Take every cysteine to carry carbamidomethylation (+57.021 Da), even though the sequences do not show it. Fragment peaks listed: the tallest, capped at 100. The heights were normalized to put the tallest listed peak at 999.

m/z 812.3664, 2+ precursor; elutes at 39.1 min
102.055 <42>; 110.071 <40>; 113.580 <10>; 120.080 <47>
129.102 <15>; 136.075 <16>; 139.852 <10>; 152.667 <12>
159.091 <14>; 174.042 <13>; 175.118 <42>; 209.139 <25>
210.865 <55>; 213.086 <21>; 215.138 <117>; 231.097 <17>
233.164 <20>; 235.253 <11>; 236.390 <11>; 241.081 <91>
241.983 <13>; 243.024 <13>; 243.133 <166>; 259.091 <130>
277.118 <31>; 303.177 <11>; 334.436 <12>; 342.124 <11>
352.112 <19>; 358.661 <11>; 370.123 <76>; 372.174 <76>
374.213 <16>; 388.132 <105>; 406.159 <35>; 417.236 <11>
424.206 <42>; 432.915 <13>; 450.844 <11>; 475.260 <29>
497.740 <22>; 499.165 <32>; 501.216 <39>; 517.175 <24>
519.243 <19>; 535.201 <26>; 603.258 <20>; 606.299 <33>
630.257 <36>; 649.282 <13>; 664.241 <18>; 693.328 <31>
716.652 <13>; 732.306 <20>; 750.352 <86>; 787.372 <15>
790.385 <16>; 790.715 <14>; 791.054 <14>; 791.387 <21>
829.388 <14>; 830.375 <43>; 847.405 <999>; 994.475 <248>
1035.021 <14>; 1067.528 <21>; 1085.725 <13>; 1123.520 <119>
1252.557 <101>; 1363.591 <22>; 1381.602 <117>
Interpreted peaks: 175.118 y1 +R; 303.177 y2 +Q; 374.213 y3 +A; 475.260 y4 +T; 606.299 y5 +M; 693.328 y6 +S; 750.352 y7 +G; 847.405 y8 +P; 424.206 y8^2; 994.475 y9 +F; 497.740 y9^2; 1123.520 y10 +E; 1252.557 y11 +E; 1381.602 y12 +E; 243.133 b2 +IE; 372.174 b3 +E; 501.216 b4 +E; 630.257 b5 +E; 829.388 y8-H2O; 830.375 y8-NH3; 1363.591 y12-H2O; 215.138 a2; 231.097 int(EE-CO); 241.081 int(EE-H2O); 259.091 int(EE); 277.118 int(EF); 370.123 int(EEE-H2O); 388.132 int(EEE); 406.159 int(EEF); 517.175 int(EEEE); 535.201 int(EEEF); 102.055 immonium E; 120.080 immonium F
First choice: IEEEEFPGSMTAQR, probability 99%
Theoretical neutral mass: 1622.7246 Da
Cleavages seen: 12 of 13
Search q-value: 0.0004
Protein match: Uncharacterized protein LOC116287130 isoform X1 (LOC116287130, A0A6P8HAV6)
Location: 722-735
Cleavage: one end was not made by the enzyme
Order taken from the database: I1-E2

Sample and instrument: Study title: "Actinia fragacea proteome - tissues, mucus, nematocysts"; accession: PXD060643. Species of origin: Actinia fragacea. The sample: extract: SDT buffer protein extract, trypsin digest. The proteins were cleaved with trypsin. Mass spectrometer: Q Exactive HF.